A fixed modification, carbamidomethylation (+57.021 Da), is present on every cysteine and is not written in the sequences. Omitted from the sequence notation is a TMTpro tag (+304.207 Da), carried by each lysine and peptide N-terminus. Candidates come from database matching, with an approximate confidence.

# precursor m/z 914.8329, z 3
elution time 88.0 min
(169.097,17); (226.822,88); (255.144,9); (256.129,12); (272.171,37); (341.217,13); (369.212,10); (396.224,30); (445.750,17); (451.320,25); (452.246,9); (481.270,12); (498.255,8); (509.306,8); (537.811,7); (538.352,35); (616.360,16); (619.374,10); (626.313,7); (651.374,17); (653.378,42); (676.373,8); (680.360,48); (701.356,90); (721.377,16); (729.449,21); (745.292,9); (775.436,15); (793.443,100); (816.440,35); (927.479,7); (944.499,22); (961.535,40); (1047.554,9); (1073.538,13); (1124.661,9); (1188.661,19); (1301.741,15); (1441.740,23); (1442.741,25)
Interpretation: M[Oxidation]IDLPALNLPTGLEQYDSK, 99%
Molecular formula: C110[13C]14H202N24[15N]4O38S; Calculated mass: 2741.4807 Da; Precursor error: -1.4 ppm; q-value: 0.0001; Species: Bdellovibrio bacteriovorus; Order taken from the database: I2-D3, P5-A6, L7-N8, P10-L13
Fragment matches:
b4+ 793.443
b3+ 680.360
y3+ 653.378
b6+ 961.535
y4+ 816.440
y2+ 538.352
internal PALN 396.224
y10+ isotope 1442.741
y1+ 451.320
y10+ 1441.740
y5+ 944.499
b4-CH4SO+ 729.449
b8+ 1188.661
internal PA 169.097
b3-CH4SO+ 616.360
y10++ 721.377
b4-H2O+ 775.436
b9+ 1301.741
y6+ 1073.538
internal LNL 341.217
internal PTG 256.129
internal LPTG 369.212
b1+ 452.246
b8-CH4SO+ 1124.661
internal PTGLE 498.255
internal PALNL 509.306
internal PTGLEQ 626.313
y5-NH3+ 927.479

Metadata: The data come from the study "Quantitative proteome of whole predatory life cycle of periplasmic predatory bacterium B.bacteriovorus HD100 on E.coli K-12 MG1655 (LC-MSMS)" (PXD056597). Biological source: Bdellovibrio bacteriovorus HD100. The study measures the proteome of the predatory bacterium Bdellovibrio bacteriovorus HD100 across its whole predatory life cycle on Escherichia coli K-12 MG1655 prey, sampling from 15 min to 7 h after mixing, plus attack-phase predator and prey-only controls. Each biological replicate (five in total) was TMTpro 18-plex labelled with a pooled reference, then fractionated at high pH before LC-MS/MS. Conditions of this sample: strain: HD100 and K-12 MG1655; material: cell pellet; genotype: wild type; medium: Ca/HEPES buffer. Digest: trypsin. Instrument for these spectra: Orbitrap Fusion Lumos.